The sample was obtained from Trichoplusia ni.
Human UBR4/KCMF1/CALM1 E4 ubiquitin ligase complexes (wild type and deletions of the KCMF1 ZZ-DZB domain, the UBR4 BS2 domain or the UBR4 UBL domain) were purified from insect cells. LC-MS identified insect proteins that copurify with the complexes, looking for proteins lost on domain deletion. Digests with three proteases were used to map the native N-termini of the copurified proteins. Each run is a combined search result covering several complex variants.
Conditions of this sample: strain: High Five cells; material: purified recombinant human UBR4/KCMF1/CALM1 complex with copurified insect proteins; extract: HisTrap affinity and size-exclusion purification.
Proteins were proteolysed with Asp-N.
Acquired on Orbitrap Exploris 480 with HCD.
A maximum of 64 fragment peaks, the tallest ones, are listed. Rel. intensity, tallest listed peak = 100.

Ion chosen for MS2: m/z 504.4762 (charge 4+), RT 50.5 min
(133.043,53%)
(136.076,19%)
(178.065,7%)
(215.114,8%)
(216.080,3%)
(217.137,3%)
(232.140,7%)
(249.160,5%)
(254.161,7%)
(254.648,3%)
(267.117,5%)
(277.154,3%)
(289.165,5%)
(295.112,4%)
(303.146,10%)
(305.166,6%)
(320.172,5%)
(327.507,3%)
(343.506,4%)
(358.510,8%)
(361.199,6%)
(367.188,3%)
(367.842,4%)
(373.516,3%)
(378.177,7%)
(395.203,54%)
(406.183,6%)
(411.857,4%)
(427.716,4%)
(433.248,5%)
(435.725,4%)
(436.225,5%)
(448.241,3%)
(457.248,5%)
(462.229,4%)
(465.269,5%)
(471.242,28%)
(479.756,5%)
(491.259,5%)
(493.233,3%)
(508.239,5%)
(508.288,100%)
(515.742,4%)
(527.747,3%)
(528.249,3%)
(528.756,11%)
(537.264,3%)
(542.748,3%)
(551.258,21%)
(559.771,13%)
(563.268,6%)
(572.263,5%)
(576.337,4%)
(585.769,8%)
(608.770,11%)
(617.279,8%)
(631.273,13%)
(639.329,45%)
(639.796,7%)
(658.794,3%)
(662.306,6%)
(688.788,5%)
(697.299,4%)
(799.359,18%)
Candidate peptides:
1. DPRHGKYMAC[Carbamidomethyl]C[Carbamidomethyl]MLYRG 99%
Chemical formula: C84H131N27O23S4
Calculated monoisotopic mass: 2013.8794 Da
Mass error: -1.8 ppm
Intensity explained: 62%
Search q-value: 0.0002
Assignments: y2 = 232.140 | y3 = 395.203 | y4 = 508.288 | y4++ = 254.648 | y5 = 639.329 | y6 = 799.359 | b5 = 563.268 | b7++ = 427.716 | b8++ = 493.233 | b9++ = 528.756 | b10++ = 608.770 | b10+++ = 406.183 | b11++ = 688.788 | y2-NH3 = 215.114 | y3-NH3 = 378.177 | y4-NH3 = 491.259 | int. LY-CO = 249.160 | int. PR = 254.161 | int. YM-CO = 267.117 | int. LY = 277.154 | int. YM = 295.112 | int. YR = 320.172 | int. PRHG = 448.241 | int. PRHGK = 576.337 | C(cam) immonium = 133.043 | Y immonium = 136.076